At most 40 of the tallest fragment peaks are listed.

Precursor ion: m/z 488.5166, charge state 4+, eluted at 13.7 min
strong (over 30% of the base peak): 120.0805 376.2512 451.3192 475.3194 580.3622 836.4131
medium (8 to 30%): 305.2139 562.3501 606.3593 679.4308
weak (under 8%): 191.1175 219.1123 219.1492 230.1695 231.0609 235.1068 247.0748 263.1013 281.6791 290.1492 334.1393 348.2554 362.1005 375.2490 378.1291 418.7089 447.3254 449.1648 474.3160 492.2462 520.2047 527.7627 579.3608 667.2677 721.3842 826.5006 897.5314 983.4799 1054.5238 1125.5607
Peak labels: 120.0805 = Imm-F; 475.3194 = b2+; 580.3622 = y2+; 836.4131 = b5+; 376.2512 = b1+; 451.3192 = y1+; 679.4308 = y3+; 606.3593 = b3+; 305.2139 = tag ion; 562.3501 = y2-H2O+; 348.2554 = a1+; 219.1123 = internal-FA; 334.1393 = internal-DFA; 447.3254 = a2+; 290.1492 = internal-FAA; 826.5006 = y4+; 378.1291 = internal-DDF; 721.3842 = b4+; 362.1005 = internal-MDD; 1125.5607 = b8+; 449.1648 = internal-DDFA; 281.6791 = y2-H2O++; 263.1013 = internal-DF; 191.1175 = internal-FA-CO; 231.0609 = internal-DD; 247.0748 = internal-MD; 897.5314 = y5+; 235.1068 = internal-DF-CO; 983.4799 = b6+; 1054.5238 = b7+
Match: (tmtpro)-AVMDDFAAFVEK(tmtpro)
Confidence: 0.99
PTMs: a TMTpro tag on the N-terminus and a TMTpro tag on K12
Precursor mass error: -2.3 ppm
Explained intensity: 92%
Bond coverage: 11 of 11
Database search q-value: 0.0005
Source protein: Albumin (ALB, P02768)
Order not shown by the fragments: none

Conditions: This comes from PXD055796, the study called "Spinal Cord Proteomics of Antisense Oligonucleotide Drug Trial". The material is from Homo sapiens. The sample: run type: fraction series; material: spinal cord tissue; extract: high-pH reversed-phase peptide fraction; fraction: 86. The digest was prepared with trypsin. Acquisition: HCD on Orbitrap Astral.